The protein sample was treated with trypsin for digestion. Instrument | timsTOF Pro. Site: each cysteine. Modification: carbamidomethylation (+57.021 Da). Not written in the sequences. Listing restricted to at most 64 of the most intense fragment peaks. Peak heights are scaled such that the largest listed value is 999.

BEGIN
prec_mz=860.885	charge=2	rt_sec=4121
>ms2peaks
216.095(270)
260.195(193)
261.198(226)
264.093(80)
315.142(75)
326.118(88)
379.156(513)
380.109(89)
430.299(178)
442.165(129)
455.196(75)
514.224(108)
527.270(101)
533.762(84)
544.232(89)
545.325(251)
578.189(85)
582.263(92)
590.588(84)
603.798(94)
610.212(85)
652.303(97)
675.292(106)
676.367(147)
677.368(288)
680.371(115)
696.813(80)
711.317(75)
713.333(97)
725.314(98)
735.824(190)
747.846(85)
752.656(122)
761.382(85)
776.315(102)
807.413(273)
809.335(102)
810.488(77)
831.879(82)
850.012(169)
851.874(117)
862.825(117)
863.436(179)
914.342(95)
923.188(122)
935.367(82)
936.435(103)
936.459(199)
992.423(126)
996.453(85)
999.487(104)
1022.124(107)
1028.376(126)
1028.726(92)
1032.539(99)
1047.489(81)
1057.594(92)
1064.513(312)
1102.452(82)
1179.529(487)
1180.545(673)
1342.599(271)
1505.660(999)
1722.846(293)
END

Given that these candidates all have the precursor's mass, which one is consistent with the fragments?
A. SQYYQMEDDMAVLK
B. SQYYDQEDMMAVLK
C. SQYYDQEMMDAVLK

The peptide is SQYYDQEMMDAVLK (C). How many b and y ions does each candidate match? 8 for A, 11 for B and 13 for C.

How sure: 99%
Peak labels:
y2 +LK 260.20
y4 +AV 430.30
y5 +D 545.33
y6 +M 676.37
y7 +M 807.41
y8 +E 936.46
y9 +Q 1064.51
y10 +D 1179.53
y11 +Y 1342.60
y12 +Y 1505.66
b2 +SQ 216.10
b3 +Y 379.16
b7 914.34
y9-NH3 1047.49
b8-NH3 1028.38
prec-H2O^2 851.87